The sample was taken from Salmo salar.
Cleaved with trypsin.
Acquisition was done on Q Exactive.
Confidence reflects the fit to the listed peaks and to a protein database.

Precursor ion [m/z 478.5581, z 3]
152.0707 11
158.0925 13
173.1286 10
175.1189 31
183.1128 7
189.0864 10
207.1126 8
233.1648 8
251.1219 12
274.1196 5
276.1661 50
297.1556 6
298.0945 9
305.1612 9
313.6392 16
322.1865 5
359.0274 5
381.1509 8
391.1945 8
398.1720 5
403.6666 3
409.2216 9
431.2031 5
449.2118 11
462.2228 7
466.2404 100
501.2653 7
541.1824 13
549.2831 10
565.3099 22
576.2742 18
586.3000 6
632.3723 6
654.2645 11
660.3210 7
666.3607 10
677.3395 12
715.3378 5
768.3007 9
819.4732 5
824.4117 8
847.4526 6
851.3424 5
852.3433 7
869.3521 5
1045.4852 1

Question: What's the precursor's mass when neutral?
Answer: 1432.652 Da, the result of (m/z minus 1.00728) times 3.

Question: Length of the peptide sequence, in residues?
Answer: The peptide is 13 residues long.

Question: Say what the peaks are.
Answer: y1 +R at 175.12 | y2 +F at 322.19 | y3 +S at 409.22 | y4 +G at 466.24 | y5 +V at 565.31 | y6 +T at 666.36 | y11^2 at 660.32 | b4 at 381.15 | b5 +C[Carbamidomethyl] at 541.18 | b6 +I at 654.26 | b7 +N at 768.30 | b8 +T at 869.35 | y1-NH3 at 158.09 | y2-NH3 at 305.16 | y4-NH3 at 449.21 | b8-H2O at 851.34 | internal C[Carbamidomethyl]I at 274.12 | internal HC[Carbamidomethyl] at 298.09 | internal VGSF at 391.19

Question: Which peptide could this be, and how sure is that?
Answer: GGEHC[Carbamidomethyl]INTVGSFR
Posterior probability: 0.99

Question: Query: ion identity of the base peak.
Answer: The ion at m/z 466.2404 is y4, corresponding to the last 4 residues (GSFR), charge 1+.

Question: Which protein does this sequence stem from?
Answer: Fibulin-1 (FBLN1, B5X3N0), residues 217 to 229; the same sequence is also encoded elsewhere (other genes: 1).

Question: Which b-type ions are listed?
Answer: b4, b5, b6, b7 and b8.